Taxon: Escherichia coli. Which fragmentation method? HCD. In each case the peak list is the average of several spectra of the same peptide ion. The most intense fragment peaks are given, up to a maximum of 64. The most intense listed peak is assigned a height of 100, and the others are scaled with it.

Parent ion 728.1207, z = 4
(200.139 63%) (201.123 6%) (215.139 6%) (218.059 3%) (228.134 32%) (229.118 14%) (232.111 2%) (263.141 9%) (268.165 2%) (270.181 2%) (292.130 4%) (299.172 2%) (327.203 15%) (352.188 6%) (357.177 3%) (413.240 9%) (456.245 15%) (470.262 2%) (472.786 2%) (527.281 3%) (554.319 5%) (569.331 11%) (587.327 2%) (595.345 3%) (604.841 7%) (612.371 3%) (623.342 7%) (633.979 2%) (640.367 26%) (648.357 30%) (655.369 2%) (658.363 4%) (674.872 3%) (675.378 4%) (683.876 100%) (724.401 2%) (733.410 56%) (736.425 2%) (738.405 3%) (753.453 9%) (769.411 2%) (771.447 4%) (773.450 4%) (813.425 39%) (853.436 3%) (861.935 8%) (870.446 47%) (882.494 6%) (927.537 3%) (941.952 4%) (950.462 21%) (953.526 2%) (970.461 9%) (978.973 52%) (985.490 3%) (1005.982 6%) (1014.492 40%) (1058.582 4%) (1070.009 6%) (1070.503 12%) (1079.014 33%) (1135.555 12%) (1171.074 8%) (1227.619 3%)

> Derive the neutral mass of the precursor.
Neutral mass = 4 × (m/z − 1.00728) = 2908.454 Da.

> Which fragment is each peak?
y9^2+ = 472.786, y10^2+ = 554.319, y11^2+ = 604.841, y12^2+ = 648.357, y13^2+ = 683.876, y14^2+ = 733.410, y15^2+ = 813.425, y16^2+ = 870.446, y17^2+ = 950.462, y17^3+ = 633.979, y18^2+ = 978.973, y19^2+ = 1014.492, y20^2+ = 1079.014, y21^2+ = 1135.555, y22^2+ = 1171.074, y23^2+ = 1227.619, b2 = 228.134, b3 = 327.203, b4 = 456.245, b5 = 569.331, b6 = 640.367, b7 = 753.453, b8 = 882.494, b9 = 953.526, y5-NH3 = 587.327, y6-NH3 = 658.363, y7-NH3 = 771.447, y9-NH3 = 927.537, y13-H2O^2+ = 674.872, y14-H2O^2+ = 724.401, y16-NH3^2+ = 861.935, y17-NH3^2+ = 941.952, y18-NH3^2+ = 970.461, y19-NH3^2+ = 1005.982, y20-H2O^2+ = 1070.009, y20-NH3^2+ = 1070.503, b6-NH3 = 623.342, b7-NH3 = 736.425, a2 = 200.139, a6 = 612.371, internal-VE-CO = 201.123, internal-GC[+57.0215] = 218.059, internal-VE = 229.118, internal-GVL = 270.181, internal-VELA = 413.240, y13-H2O^2+ iso1 = 675.378

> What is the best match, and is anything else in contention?
NIVELAIEAGC[+57.0215]NC[+57.0215]VASTYGVLASVSRR (confident)